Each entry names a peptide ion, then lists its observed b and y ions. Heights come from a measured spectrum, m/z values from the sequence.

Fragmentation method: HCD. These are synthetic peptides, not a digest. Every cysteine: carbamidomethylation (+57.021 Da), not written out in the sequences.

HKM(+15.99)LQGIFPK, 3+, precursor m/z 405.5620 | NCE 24
147.113; 57 <y1>
244.166; 100 <y2>
263.644; 7 <b4(2+)>
266.161; 7 <b2>
391.234; 41 <y3>
412.726; 25 <b7(2+)>
486.260; 60 <b8(2+)>
539.310; 8 <y9(2+)>
561.340; 95 <y5>
689.398; 8 <y6>
971.513; 8 <b8>

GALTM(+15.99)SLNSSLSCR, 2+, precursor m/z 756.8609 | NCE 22
129.066; 1 <b2>
175.119; 13 <y1>
242.150; 16 <b3>
335.150; 17 <y2>
343.198; 31 <b4>
422.182; 66 <y3>
490.233; 23 <b5>
535.266; 25 <y4>
577.265; 13 <b6>
585.766; 16 <y10(2+)>
622.298; 33 <y5>
636.290; 100 <y11(2+)>
690.349; 22 <b7>
692.832; 46 <y12(2+)>
709.330; 56 <y6>
804.392; 13 <b8>
823.373; 86 <y7>
891.424; 12 <b9>
936.457; 34 <y8>
978.456; 4 <b10>
1023.489; 74 <y9>
1091.540; 13 <b11>
1170.524; 40 <y10>
1178.572; 5 <b12>
1271.572; 16 <y11>
1338.603; 3 <b13>

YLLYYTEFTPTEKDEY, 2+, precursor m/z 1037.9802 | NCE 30
182.081; 3 <y1>
277.155; 100 <b2>
390.239; 43 <b3>
553.302; 11 <b4>
554.246; 17 <y4>
683.288; 8 <y5>
716.365; 3 <b5>
784.336; 3 <y6>
881.389; 61 <y7>
946.456; 2 <b7>
947.443; 1 <b15(2+)>
982.436; 20 <y8>
1093.524; 1 <b8>
1129.505; 13 <y9>
1194.572; 1 <b9>
1258.547; 11 <y10>
1359.595; 25 <y11>
1522.658; 20 <y12>
1685.722; 14 <y13>
1798.806; 6 <y14>

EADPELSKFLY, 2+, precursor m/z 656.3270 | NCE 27
182.081; 54 <y1>
201.087; 7 <b2>
295.165; 16 <y2>
316.114; 16 <b3>
413.167; 1 <b4>
435.714; 1 <b8(2+)>
442.234; 1 <y3>
498.774; 100 <y8(2+)>
509.248; 8 <b9(2+)>
542.209; 4 <b5>
556.287; 16 <y9(2+)>
565.790; 10 <b10(2+)>
570.329; 9 <y4>
655.293; 9 <b6>
657.361; 31 <y5>
742.325; 5 <b7>
770.445; 19 <y6>
870.420; 5 <b8>
899.487; 10 <y7>
996.540; 63 <y8>
1017.489; 22 <b9>
1111.567; 12 <y9>
1130.573; 20 <b10>

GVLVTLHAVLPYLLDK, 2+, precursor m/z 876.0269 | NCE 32
147.113; 22 <y1>
157.097; 9 <b2>
262.140; 46 <y2>
270.181; 62 <b3>
369.250; 11 <b4>
375.224; 37 <y3>
470.297; 18 <b5>
488.308; 21 <y4>
502.319; 2 <b10(2+)>
550.845; 11 <b11(2+)>
583.381; 6 <b6>
584.840; 31 <y10(2+)>
632.377; 3 <b12(2+)>
641.382; 7 <y11(2+)>
651.371; 6 <y5>
691.906; 13 <y12(2+)>
720.440; 24 <b7>
741.440; 14 <y13(2+)>
748.424; 100 <y6>
791.477; 46 <b8>
797.982; 14 <y14(2+)>
861.508; 38 <y7>
890.546; 53 <b9>
960.576; 33 <y8>
1003.630; 69 <b10>
1031.614; 61 <y9>
1168.672; 73 <y10>
1263.746; 23 <b12>
1281.757; 20 <y11>
1376.830; 15 <b13>
1382.804; 31 <y12>
1481.873; 8 <y13>
1489.914; 5 <b14>
1604.941; 7 <b15>

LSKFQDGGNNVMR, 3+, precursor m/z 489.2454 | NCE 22
175.119; 6 <y1>
201.123; 8 <b2>
203.118; 1 <y3(2+)>
260.139; 2 <y4(2+)>
302.676; 2 <b5(2+)>
306.159; 23 <y2>
317.160; 4 <y5(2+)>
345.671; 3 <y6(2+)>
360.190; 7 <b6(2+)>
374.182; 1 <y7(2+)>
388.701; 3 <b7(2+)>
405.228; 16 <y3>
474.233; 6 <b9(2+)>
476.287; 1 <b4>
495.725; 3 <y9(2+)>
519.271; 18 <y4>
531.254; 8 <b10(2+)>
569.259; 4 <y10(2+)>
580.788; 4 <b11(2+)>
604.345; 4 <b5>
633.306; 41 <y11(2+)>
633.314; 41 <y5>
646.309; 1 <b12(2+)>
676.822; 100 <y12(2+)>
690.335; 9 <y6>
719.372; 5 <b6>
747.357; 12 <y7>
776.394; 3 <b7>
833.415; 4 <b8>
862.384; 7 <y8>
947.458; 1 <b9>
1061.501; 1 <b10>
1137.511; 2 <y10>